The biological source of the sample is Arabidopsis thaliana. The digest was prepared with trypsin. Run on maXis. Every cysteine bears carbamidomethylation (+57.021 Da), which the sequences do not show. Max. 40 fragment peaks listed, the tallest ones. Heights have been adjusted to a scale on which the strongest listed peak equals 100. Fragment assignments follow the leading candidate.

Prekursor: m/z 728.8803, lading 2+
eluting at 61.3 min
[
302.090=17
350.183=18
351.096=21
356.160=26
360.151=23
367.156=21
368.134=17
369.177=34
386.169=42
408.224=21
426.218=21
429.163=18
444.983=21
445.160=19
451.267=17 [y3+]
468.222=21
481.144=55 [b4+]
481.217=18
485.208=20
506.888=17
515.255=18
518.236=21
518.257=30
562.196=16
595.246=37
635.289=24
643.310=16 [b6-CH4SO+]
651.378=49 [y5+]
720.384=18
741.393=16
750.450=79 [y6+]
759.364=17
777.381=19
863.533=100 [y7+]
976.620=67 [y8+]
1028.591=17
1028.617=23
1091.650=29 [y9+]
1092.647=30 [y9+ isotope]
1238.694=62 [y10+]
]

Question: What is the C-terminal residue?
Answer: Arginine (R).

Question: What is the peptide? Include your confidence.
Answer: AM[Oxidation]M[Oxidation]DILVSLIYR [0.99]